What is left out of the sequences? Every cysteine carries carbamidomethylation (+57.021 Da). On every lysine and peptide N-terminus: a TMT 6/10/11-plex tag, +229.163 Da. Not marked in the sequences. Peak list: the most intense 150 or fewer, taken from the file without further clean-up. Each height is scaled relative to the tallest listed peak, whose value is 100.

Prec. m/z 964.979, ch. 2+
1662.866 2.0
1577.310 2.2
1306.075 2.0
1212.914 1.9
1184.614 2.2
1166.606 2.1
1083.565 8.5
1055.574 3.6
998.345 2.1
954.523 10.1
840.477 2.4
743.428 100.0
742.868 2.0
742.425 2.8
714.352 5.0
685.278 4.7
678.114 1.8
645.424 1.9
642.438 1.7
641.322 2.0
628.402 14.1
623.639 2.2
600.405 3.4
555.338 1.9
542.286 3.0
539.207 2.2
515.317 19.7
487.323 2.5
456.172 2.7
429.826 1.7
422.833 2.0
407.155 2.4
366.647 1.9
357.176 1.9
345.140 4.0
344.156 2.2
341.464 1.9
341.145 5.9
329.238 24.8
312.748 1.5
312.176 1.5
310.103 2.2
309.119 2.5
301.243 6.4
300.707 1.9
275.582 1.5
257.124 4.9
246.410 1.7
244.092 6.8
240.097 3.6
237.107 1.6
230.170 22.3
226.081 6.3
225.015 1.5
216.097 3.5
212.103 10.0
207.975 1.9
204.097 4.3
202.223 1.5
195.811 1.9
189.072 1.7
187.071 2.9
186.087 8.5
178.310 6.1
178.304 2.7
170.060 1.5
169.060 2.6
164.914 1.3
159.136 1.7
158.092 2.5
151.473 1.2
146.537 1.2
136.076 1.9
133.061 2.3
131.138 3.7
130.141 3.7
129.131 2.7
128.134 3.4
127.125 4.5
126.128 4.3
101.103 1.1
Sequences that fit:
* VWLDPNETNEIANAN 0.99
Theoretical neutral mass: 1927.9479 Da; Share of listed intensity explained: 76%; Backbone bonds with an ion: 10 of 14; From protein: Large ribosomal subunit protein eL19 (Rpl19, P84099); Position in protein: 22-36; Termini: one end was not made by the enzyme
Ion assignments: 133.061 = y1, 204.097 = y2, 329.238 = b1, 515.317 = b2, 628.402 = b3, 743.428 = b4, 840.477 = b5, 954.523 = b6, 1083.565 = b7, 1184.614 = b8, 186.087 = y2-H2O, 187.071 = y2-NH3, 1166.606 = b8-H2O, 301.243 = a1, 487.323 = a2, 600.405 = a3, 1055.574 = a7, 212.103 = int. PN, 216.097 = int. TN, 226.081 = int. NE-H2O, 244.092 = int. NE, 257.124 = int. ANA, 341.145 = int. PNE, 345.140 = int. NET, 357.176 = int. NEI, 456.172 = int. DPNE, 685.278 = int. PNETNE, 230.170 = intact tag, 126.128 = reporter, 127.125 = reporter, 128.134 = reporter, 129.131 = reporter, 130.141 = reporter, 131.138 = reporter

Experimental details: Species: Mus musculus. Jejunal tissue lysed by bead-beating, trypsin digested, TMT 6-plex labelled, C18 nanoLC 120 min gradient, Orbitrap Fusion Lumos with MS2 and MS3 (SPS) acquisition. Conditions of this sample: material: jejunal tissue. The protein sample was treated with trypsin for digestion. These are HCD spectra acquired on Orbitrap Fusion Lumos.